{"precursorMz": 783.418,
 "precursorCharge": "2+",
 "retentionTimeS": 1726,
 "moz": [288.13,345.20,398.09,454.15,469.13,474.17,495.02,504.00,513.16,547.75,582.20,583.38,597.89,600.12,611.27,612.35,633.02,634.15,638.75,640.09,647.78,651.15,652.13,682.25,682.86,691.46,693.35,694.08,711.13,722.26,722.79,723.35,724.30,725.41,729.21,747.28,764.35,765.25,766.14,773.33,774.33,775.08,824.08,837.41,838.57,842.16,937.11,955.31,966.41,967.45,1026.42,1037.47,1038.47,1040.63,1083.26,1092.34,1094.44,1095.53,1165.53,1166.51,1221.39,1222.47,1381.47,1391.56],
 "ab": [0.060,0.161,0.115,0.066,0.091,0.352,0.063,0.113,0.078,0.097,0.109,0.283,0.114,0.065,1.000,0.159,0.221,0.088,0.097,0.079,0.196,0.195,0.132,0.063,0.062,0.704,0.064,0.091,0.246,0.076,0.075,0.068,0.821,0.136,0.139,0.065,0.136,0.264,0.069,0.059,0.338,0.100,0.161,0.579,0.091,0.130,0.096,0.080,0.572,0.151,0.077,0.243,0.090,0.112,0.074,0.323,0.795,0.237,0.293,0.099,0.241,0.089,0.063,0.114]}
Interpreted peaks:
mz,ion
288.13,y2 +LR
345.20,y3 +G
474.17,y4 +E
611.27,y5 +H
724.30,y6 +I
837.41,y7 +I
966.41,y8 +E
1037.47,y9 +A
1094.44,y10 +G
547.75,y10(2+)
1165.53,y11 +A
583.38,y11(2+)
647.78,y12(2+) +E
1381.47,y13 +S
691.46,y13(2+)
600.12,b7
729.21,b8 +E
955.31,b10 +II
1092.34,b11 +H
1221.39,b12 +E
1391.56,b14 +GL
638.75,y12-H2O(2+)
682.25,y13-H2O(2+)
454.15,b5-H2O
582.20,b7-H2O
774.33,precursor-H2O(2+)
612.35,y5 M+1
725.41,y6 M+1
838.57,y7 M+1
967.45,y8 M+1
1038.47,y9 M+1
1095.53,y10 M+1
1166.51,y11 M+1
1222.47,b12 M+1
Suggested sequence: ALSEAGAEIIHEGLR
Match probability: 0.99
PTMs: none | Molecular formula: C67H112N20O23 | Explained intensity: 73% | Bond coverage: 13 of 14 | Taxon: Halobacterium salinarum | Specificity: one end was not made by the enzyme

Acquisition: The study covers Halobacterium salinarum and Homo sapiens. Sample details: strain: NRC-1; material: gas vesicle-depleted cell lysate; medium: complex Halobacterium medium with trace metals (CM+). Cleaved with trypsin. Instrument used: LTQ Orbitrap. Fragmentation used: CID. MS2 resolution: low (0.5 m/z tolerance).